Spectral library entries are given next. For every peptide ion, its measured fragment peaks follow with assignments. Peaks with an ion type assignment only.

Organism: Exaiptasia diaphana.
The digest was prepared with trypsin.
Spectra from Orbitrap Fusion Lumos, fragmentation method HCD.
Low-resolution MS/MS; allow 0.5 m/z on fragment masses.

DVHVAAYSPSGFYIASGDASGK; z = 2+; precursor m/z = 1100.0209
110.24		0.07 = immonium H
129.15		0.08 = y(1)-H2O+
136.13		0.05 = immonium Y
147.14		0.07 = y(1)+
186.14		0.04 = y(2)-H2O+
204.15		0.09 = y(2)+
291.18		0.09 = y(3)+
334.24		0.16 = b(3)-H2O+
352.22		1.00 = b(3)+
353.17		0.11 = b(3)+ isotope
362.23		0.11 = y(4)+
423.29		0.11 = a(4)+
451.28		0.43 = b(4)+
452.25		0.08 = b(4)+ isotope
477.31		0.06 = y(5)+
494.37		0.06 = a(5)+
522.36		0.42 = b(5)+
523.32		0.07 = b(5)+ isotope
534.28		0.12 = y(6)+
565.39		0.05 = a(6)+
593.42		0.40 = b(6)+
594.41		0.08 = b(6)+ isotope
621.35		0.24 = y(7)+
622.34		0.05 = y(7)+ isotope
674.35		0.04 = y(8)-H2O+
692.39		0.31 = y(8)+
693.36		0.07 = y(8)+ isotope
728.45		0.07 = a(7)+
756.43		0.16 = b(7)+
757.37		0.05 = b(7)+ isotope
805.47		0.16 = y(9)+
806.48		0.06 = y(9)+ isotope
815.42		0.04 = a(8)+
825.47		0.07 = b(8)-H2O+
843.47		0.12 = b(8)+
844.45		0.04 = b(8)+ isotope
968.55		0.14 = y(10)+
969.52		0.06 = y(10)+ isotope
1084.62		0.04 = b(11)+
1115.56		0.04 = y(11)+
1172.62		0.06 = y(12)+
1231.71		0.04 = b(12)+
1338.70		0.04 = y(14)-H2O+
1356.72		0.30 = y(14)+
1357.71		0.13 = y(14)+ isotope
1443.76		0.15 = y(15)+
1444.79		0.07 = y(15)+ isotope
1606.81		0.04 = y(16)+
Estimated confidence: 99%

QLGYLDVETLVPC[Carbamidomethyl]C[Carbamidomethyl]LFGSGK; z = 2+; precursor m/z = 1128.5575
120.13		0.08 = immonium F
129.11		0.08 = y(1)-H2O+
136.08		0.16 = immonium Y
187.15		0.06 = y(2)-NH3+
204.24		0.06 = y(2)+
214.13		0.13 = a(2)+
242.13		0.09 = b(2)+
299.19		0.08 = b(3)+
348.19		0.13 = y(4)+
445.25		0.23 = b(4)-NH3+
478.31		0.06 = y(5)-NH3+
495.23		0.14 = y(5)+
558.28		0.20 = b(5)-NH3+
559.36		0.07 = b(5)-NH3+ isotope
575.44		0.07 = b(5)+
672.48		0.11 = b(6)-H2O+
673.41		0.15 = b(6)-NH3+
772.48		0.07 = b(7)-NH3+
928.48		0.08 = y(8)+
1001.50		0.12 = b(9)-H2O+
1007.49		0.09 = y(9)-H2O+
1025.45		1.00 = y(9)+
1026.42		0.61 = y(9)+ isotope
1124.55		0.18 = y(10)+
1125.67		0.09 = y(10)+ isotope
1237.65		0.07 = y(11)+
1467.58		0.07 = y(13)+
Estimated confidence: 99%

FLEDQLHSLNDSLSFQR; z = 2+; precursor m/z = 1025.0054
175.12		0.17 = y(1)+
233.23		0.25 = a(2)+
261.17		0.19 = b(2)+
286.21		0.07 = y(2)-NH3+
303.17		0.08 = y(2)+
390.24		0.12 = b(3)+
450.28		0.08 = y(3)+
505.36		0.16 = b(4)+
520.25		0.07 = y(4)-NH3+
537.38		0.19 = y(4)+
605.36		0.06 = a(5)+
615.37		0.07 = b(5)-H2O+
633.31		0.19 = b(5)+
634.37		0.10 = b(5)+ isotope
650.41		0.09 = y(5)+
652.64		0.25 = y(11)++
718.36		0.08 = a(6)+
729.46		0.10 = b(6)-NH3+
737.45		0.57 = y(6)+
738.39		0.22 = y(6)+ isotope
746.46		0.16 = b(6)+
747.46		0.07 = b(6)+ isotope
830.70		0.14 = y(14)++
852.46		0.13 = y(7)+
853.52		0.08 = y(7)+ isotope
855.51		0.14 = a(7)+
883.47		0.24 = b(7)+
884.47		0.07 = b(7)+ isotope
951.67		0.12 = y(16)++
966.54		0.34 = y(8)+
967.51		0.17 = y(8)+ isotope
970.49		0.11 = b(8)+
971.57		0.08 = b(8)+ isotope
1062.67		0.07 = y(9)-NH3+
1065.60		0.08 = b(9)-H2O+
1079.61		0.39 = y(9)+
1080.59		0.20 = y(9)+ isotope
1148.60		0.10 = y(10)-H2O+
1166.64		1.00 = y(10)+
1167.65		0.54 = y(10)+ isotope
1285.69		0.09 = y(11)-H2O+
1286.67		0.10 = y(11)-NH3+
1303.71		0.67 = y(11)+
1304.71		0.49 = y(11)+ isotope
1416.80		0.15 = y(12)+
1417.78		0.10 = y(12)+ isotope
Estimated confidence: 99%

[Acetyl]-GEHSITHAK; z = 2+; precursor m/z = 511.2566
110.22		0.26 = immonium H
129.13		0.94 = y(1)-H2O+
147.12		0.39 = y(1)+
218.19		0.46 = y(2)+
355.18		0.14 = y(3)+
366.21		0.37 = b(3)+
367.02		0.11 = b(3)+ isotope
397.42		0.73 = y(7)++
402.89		0.54 = b(7)++
438.38		0.36 = b(8)++
456.31		0.29 = y(4)+
502.54		1.00 = precursor-H2O++
566.30		0.14 = b(5)+
569.40		0.21 = y(5)+
649.30		0.37 = b(6)-H2O+
650.42		0.15 = b(6)-H2O+ isotope
656.40		0.75 = y(6)+
657.50		0.31 = y(6)+ isotope
667.35		0.30 = b(6)+
668.42		0.15 = b(6)+ isotope
786.39		0.11 = b(7)-H2O+
793.49		0.18 = y(7)+
804.46		0.14 = b(7)+
875.49		0.10 = b(8)+
Estimated confidence: 99%

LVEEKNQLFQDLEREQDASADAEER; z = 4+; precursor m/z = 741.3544
120.10		0.46 = immonium F
175.13		0.22 = y(1)+
185.20		1.00 = a(2)+
213.20		0.40 = b(2)+
304.24		0.18 = y(2)+
421.31		0.15 = b(7)++
471.31		0.16 = b(4)+
504.33		0.46 = y(4)+
505.22		0.15 = y(4)+ isotope
619.36		0.24 = y(5)+
672.39		0.14 = y(6)-H2O+
690.40		0.21 = y(6)+
729.43		0.58 = b(12)++
753.49		0.27 = y(13)++
777.44		0.26 = y(7)+
810.10		0.42 = y(14)++
841.48		0.17 = b(7)+
848.40		0.27 = y(8)+
849.48		0.17 = y(8)+ isotope
867.71		0.57 = y(15)++
917.85		0.30 = y(23)+++
931.77		0.79 = y(16)++
954.60		0.14 = b(8)+
963.50		0.14 = y(9)+
1005.24		0.83 = y(17)++
1061.85		0.33 = y(18)++
1182.88		0.37 = y(20)++
Estimated confidence: 99%